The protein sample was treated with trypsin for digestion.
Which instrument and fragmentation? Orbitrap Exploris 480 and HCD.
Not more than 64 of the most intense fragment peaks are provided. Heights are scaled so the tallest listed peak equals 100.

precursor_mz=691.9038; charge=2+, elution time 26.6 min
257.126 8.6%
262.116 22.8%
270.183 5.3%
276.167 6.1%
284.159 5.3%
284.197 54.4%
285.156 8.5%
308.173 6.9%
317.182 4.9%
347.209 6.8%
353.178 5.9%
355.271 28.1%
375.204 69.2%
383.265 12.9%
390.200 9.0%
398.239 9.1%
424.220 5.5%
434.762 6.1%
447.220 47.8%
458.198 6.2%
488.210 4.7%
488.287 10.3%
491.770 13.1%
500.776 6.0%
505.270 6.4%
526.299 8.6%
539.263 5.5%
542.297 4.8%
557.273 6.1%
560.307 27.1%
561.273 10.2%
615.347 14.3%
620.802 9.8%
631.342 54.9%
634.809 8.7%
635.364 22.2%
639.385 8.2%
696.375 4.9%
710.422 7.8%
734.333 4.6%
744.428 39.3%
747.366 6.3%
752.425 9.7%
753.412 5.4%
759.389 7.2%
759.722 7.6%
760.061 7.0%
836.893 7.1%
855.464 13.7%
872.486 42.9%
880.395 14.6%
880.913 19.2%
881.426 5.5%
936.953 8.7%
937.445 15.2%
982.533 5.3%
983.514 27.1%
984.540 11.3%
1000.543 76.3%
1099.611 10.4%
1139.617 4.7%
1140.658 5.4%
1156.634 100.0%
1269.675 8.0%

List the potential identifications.
ILGVQQIAIGGADK
ID confidence: very high, 99%
Other possibilities: none in contention

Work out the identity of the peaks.
y4+ (390.200); y5+ (447.220); y6+ (560.307); y7+ (631.342); y8+ (744.428); y9+ (872.486); y10+ (1000.543); y10++ (500.776); y11+ (1099.611); y12+ (1156.634); y13++ (635.364); b3+ (284.197); b4+ (383.265); b6+ (639.385); y6-H2O+ (542.297); y9-NH3+ (855.464); y10-H2O+ (982.533); y10-NH3+ (983.514); y10-H2O++ (491.770); y12-NH3+ (1139.617); a4+ (355.271); int(QQ) (257.126); int(LGV) (270.183); int(GVQ) (285.156); int(LGVQ) (398.239)

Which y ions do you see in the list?
y4, y5, y6, y7, y8, y9, y10, y11, y12 and y13.

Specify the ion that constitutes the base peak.
The peak at m/z 1156.634 comes from y12+, that is, the last 12 residues (GVQQIAIGGADK), charge 1+.

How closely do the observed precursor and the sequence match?
Referenced to the computed m/z of 691.9037, the error is +0.1 ppm.

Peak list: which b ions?
b3, b4 and b6.